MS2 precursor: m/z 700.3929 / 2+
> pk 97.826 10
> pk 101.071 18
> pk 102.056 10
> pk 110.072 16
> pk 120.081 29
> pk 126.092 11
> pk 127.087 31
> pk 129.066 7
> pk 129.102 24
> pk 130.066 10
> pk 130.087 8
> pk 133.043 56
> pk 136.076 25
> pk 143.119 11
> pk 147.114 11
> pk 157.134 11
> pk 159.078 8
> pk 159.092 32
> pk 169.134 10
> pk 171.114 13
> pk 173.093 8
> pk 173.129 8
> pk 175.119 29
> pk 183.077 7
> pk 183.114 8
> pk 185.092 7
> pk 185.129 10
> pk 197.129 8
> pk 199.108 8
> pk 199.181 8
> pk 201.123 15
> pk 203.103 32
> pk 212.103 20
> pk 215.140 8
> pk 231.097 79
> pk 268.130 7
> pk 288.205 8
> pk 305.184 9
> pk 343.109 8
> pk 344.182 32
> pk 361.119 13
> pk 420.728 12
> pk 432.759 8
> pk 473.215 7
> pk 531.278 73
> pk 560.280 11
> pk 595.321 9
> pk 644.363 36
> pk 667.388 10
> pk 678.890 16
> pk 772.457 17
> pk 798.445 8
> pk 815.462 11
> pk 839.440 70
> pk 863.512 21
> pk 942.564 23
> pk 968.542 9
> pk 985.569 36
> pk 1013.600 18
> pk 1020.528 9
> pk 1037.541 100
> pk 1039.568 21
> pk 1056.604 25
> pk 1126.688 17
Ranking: {"TELAGLK(+43.01)LPEGTK": "high"}
PTMs: carbamylation on K7 | Elemental formula: C61H106N16O21 | Error: -0.4 ppm | Share of listed intensity explained: 34% | Bond coverage: 8 of 12 | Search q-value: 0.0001 | Protein: Cbb3-type cytochrome c oxidase subunit (ccoP2, Q9I3G2) | Observed mass: 1398.771 Da
Peak labels:
102.056,Imm-E
129.102,y1-H2O
130.087,y1-NH3
147.114,y1
203.103,a2
231.097,b2
305.184,y3
344.182,b3
531.278,y5
644.363,y6
798.445,y7-NH3
815.462,y7
968.542,y9-NH3
985.569,y9
1039.568,y10-NH3
1056.604,y10

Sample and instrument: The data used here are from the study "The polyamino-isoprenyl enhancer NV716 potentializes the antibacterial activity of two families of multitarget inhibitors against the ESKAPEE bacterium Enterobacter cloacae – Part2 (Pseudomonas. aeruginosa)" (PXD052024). The sample analysed here came from Pseudomonas aeruginosa BWHPSA046. Recorded for this sample: strain: PAO1; material: total cell lysate; extract: streptavidin enrichment of desthiobiotin-clicked proteins. The peptides result from digestion with trypsin. The spectra were recorded on Q Exactive Plus. Multiply charged fragments may be listed at their singly charged m/z, since the data were charge-deconvoluted.